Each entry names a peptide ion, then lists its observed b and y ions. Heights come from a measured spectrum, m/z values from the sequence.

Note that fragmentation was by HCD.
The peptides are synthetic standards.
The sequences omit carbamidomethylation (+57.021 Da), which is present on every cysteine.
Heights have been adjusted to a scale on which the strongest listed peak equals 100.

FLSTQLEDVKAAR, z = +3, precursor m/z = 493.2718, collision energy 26
175.119/1 = y1
223.148/1 = y4^2
246.156/1 = y2
261.160/13 = b2
272.682/4 = y5^2
317.193/3 = y3
330.195/1 = y6^2
348.192/1 = b3
394.717/1 = y7^2
445.288/3 = y4
451.259/3 = y8^2
515.288/7 = y9^2
544.357/2 = y5
565.812/10 = y10^2
577.298/1 = b5
609.328/100 = y11^2
659.383/3 = y6
665.870/11 = y12^2
788.426/6 = y7
901.510/4 = y8
934.452/1 = b8
1029.569/1 = y9

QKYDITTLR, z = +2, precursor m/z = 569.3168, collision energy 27
175.119/12 = y1
257.161/4 = b2
288.203/5 = y2
389.251/14 = y3
420.224/8 = b3
441.240/2 = y7^2
490.298/57 = y4
505.287/20 = y8^2
535.251/2 = b4
603.382/37 = y5
648.335/1 = b5
718.409/45 = y6
881.473/100 = y7
963.515/1 = b8
1009.568/2 = y8

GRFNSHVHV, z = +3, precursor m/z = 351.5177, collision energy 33
118.086/49 = y1
214.130/64 = b2
246.140/12 = y4^2
255.145/100 = y2
289.656/6 = y5^2
350.170/35 = b6^2
354.214/20 = y3
361.198/33 = b3
399.704/5 = b7^2
475.241/65 = b4
491.272/6 = y4
562.273/54 = b5
578.305/4 = y5
699.332/76 = b6
798.401/34 = b7

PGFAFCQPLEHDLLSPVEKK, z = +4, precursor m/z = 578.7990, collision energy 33
147.113/29 = y1
155.081/21 = b2
275.208/32 = y2
300.689/29 = y5^2
302.150/32 = b3
344.205/11 = y6^2
373.187/64 = b4
404.250/16 = y3
503.319/14 = y4
520.255/56 = b5
583.332/15 = y10^2
600.372/57 = y5
647.336/4 = y16^3
647.854/14 = y11^2
680.286/17 = b6
687.404/41 = y6
700.309/42 = b12^2
704.396/14 = y12^2
752.922/100 = y13^2
756.851/19 = b13^2
800.488/20 = y7
913.572/12 = y8
1028.599/12 = y9
1165.658/10 = y10
1294.700/4 = y11

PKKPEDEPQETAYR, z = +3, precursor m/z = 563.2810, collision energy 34
175.119/20 = y1
226.155/33 = b2
290.676/4 = b5^2
338.182/12 = y2
348.190/27 = b6^2
354.250/11 = b3
384.188/3 = y6^2
409.219/27 = y3
412.711/36 = b7^2
432.714/100 = y7^2
461.237/30 = b8^2
510.267/63 = y4
525.267/35 = b9^2
589.788/23 = b10^2
639.310/96 = y5
640.312/28 = b11^2
667.797/13 = y11^2
695.372/13 = b6
731.844/22 = y12^2
767.368/47 = y6
795.892/9 = y13^2
824.415/51 = b7
864.421/50 = y7
993.464/6 = y8
1049.526/11 = b9
1108.491/5 = y9
1334.586/7 = y11

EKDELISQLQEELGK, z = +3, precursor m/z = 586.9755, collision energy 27
147.113/5 = y1
204.134/28 = y2
258.145/3 = b2
308.153/1 = b5^2
317.218/14 = y3
352.185/7 = y6^2
364.695/3 = b6^2
373.172/3 = b3
408.211/4 = b7^2
408.727/13 = y7^2
446.261/15 = y4
472.240/8 = b8^2
472.756/7 = y8^2
502.214/5 = b4
516.272/18 = y9^2
528.782/5 = b9^2
572.814/3 = y10^2
575.304/58 = y5
615.298/43 = b5
657.333/1 = b11^2
703.362/100 = y6
721.854/1 = b12^2
728.383/35 = b6
751.391/1 = y13^2
815.415/11 = b7
816.446/86 = y7
943.473/38 = b8
944.505/32 = y8
1031.537/35 = y9
1056.557/5 = b9
1144.621/1 = y10

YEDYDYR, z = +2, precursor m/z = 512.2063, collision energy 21
175.119/2 = y1
293.113/58 = b2
308.640/1 = y4^2
338.182/28 = y2
366.153/1 = y5^2
408.140/12 = b3
430.675/1 = y6^2
453.209/8 = y3
571.203/1 = b4
616.273/14 = y4
686.230/8 = b5
731.299/100 = y5
849.294/1 = b6
860.342/22 = y6

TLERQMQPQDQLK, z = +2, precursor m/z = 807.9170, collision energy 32
147.113/15 = y1
215.139/3 = b2
260.197/13 = y2
380.195/3 = b6^2
388.255/15 = y3
444.224/2 = b7^2
500.283/4 = b4
503.282/9 = y4
628.341/3 = b5
636.330/7 = y10^2
678.322/7 = b11^2
728.394/45 = y6
734.864/4 = b12^2
759.382/16 = b6
887.440/100 = b7
1112.552/7 = b9
1227.579/35 = b10
1355.637/10 = b11
1468.721/7 = b12

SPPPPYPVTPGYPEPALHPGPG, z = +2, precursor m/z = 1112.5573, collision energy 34
173.092/59 = y2
185.092/76 = b2
230.114/28 = y3
282.145/48 = b3
327.166/100 = y4
379.198/13 = b4
464.225/23 = y5
639.314/11 = b6
648.346/8 = y7
745.399/36 = y8
923.462/9 = y18^2
936.483/7 = b9
971.495/27 = y10
971.989/48 = y19^2
1020.515/42 = y20^2
1069.041/7 = y21^2
1191.579/9 = y12
1288.632/52 = y13
1389.680/11 = y14
1585.801/42 = y16
1748.864/8 = y17
1845.917/17 = y18
1942.970/13 = y19

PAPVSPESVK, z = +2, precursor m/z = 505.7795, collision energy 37
147.113/20 = y1
169.097/44 = b2
246.181/5 = y2
266.150/7 = b3
333.213/18 = y3
365.218/2 = b4
421.735/45 = y8^2
452.250/2 = b5
457.253/2 = y9^2
462.256/4 = y4
559.309/58 = y5
646.341/100 = y6
678.346/6 = b7
745.409/39 = y7
842.462/53 = y8
913.499/11 = y9

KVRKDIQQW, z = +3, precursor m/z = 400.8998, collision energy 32
205.097/94 = y1
314.200/37 = b5^2
333.156/3 = y2
370.742/51 = b6^2
384.272/24 = b3
434.772/100 = b7^2
498.801/23 = b8^2
512.367/10 = b4
627.394/79 = b5
868.536/29 = b7

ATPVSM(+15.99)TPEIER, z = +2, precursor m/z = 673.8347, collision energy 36
173.092/9 = b2
175.119/28 = y1
270.145/2 = b3
304.162/7 = y2
369.213/2 = b4
417.246/15 = y3
546.288/4 = y4
587.792/31 = y10^2
643.341/90 = y5
744.389/45 = y6
891.424/17 = y7
978.456/100 = y8
1077.525/19 = y9
1174.577/12 = y10